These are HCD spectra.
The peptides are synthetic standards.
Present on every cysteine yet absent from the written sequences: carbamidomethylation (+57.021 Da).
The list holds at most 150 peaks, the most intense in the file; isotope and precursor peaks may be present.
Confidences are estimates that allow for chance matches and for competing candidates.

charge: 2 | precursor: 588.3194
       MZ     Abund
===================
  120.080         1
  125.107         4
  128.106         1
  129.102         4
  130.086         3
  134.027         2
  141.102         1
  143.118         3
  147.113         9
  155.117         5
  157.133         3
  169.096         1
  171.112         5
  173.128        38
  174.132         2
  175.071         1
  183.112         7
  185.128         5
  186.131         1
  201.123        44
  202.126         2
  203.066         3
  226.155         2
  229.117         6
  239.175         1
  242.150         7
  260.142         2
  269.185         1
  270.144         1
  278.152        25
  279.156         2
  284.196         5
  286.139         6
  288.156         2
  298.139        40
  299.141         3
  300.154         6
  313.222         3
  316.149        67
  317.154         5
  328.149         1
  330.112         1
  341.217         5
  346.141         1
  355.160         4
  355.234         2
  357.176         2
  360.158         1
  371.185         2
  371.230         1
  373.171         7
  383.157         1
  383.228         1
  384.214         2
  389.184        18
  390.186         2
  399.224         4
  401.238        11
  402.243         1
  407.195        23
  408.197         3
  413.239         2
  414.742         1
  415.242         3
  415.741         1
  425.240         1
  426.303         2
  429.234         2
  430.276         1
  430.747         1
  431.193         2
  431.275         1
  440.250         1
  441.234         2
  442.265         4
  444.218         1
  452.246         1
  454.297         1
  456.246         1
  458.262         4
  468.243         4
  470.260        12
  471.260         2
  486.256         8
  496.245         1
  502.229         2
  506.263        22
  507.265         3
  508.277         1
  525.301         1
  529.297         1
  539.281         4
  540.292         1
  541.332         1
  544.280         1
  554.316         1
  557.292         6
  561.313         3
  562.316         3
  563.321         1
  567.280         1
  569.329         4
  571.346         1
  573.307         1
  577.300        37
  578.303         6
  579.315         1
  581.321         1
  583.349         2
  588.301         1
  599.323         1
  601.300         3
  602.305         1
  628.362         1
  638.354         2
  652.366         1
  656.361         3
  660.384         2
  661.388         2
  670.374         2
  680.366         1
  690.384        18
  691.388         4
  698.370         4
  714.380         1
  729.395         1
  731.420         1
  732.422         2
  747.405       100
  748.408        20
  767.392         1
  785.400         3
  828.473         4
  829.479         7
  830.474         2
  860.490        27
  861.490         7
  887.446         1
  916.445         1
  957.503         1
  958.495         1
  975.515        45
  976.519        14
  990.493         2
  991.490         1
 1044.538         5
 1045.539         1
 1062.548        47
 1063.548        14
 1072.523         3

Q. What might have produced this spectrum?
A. {"LSDLGLAVEMK": 0.99}

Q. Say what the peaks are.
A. 129.102 (y1-H2O); 130.086 (y1-NH3); 143.118 (LG-CO internal); 147.113 (y1); 157.133 (LA-CO internal); 171.112 (LG internal); 173.128 (a2); 174.132 (a2 isotope); 175.071 (SD-CO internal); 183.112 (b2-H2O); 185.128 (LA internal); 186.131 (LA internal isotope); 201.123 (b2); 202.126 (b2 isotope); 203.066 (SD internal); 229.117 (DL internal); 242.150 (GLA internal); 260.142 (y2-H2O); 278.152 (y2); 279.156 (y2 isotope); 284.196 (LGL internal); 286.139 (DLG internal); 288.156 (a3); 298.139 (b3-H2O); 299.141 (b3-H2O isotope); 300.154 (AVE internal); 316.149 (b3); 317.154 (b3 isotope); 341.217 (GLAV internal); 355.234 (LGLA internal); 360.158 (VEM internal); 373.171 (SDLG internal); 389.184 (y3-H2O); 390.186 (y3-H2O isotope); 399.224 (DLGL internal); 401.238 (a4); 402.243 (a4 isotope); 407.195 (y3); 408.197 (y3 isotope); 413.239 (LAVE internal); 429.234 (b4); 430.747 (y8^2+); 431.193 (AVEM internal); 458.262 (a5); 468.243 (b5-H2O); 486.256 (b5); 506.263 (y4); 507.265 (y4 isotope); 577.300 (y5); 578.303 (y5 isotope); 579.315 (precursor-H2O^2+); 652.366 (b7-H2O); 670.374 (b7); 690.384 (y6); 691.388 (y6 isotope); 729.395 (y7-H2O); 747.405 (y7); 748.408 (y7 isotope); 860.490 (y8); 861.490 (y8 isotope); 957.503 (y9-H2O); 958.495 (y9-NH3); 975.515 (y9); 976.519 (y9 isotope); 1044.538 (y10-H2O); 1045.539 (y10-H2O isotope); 1062.548 (y10); 1063.548 (y10 isotope)

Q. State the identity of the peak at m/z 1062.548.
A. At m/z 1062.548 the ion is y10, which denotes the last 10 residues (SDLGLAVEMK), charge 1+.

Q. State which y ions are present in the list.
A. y1, y2, y3, y4, y5, y6, y7, y8, y9 and y10.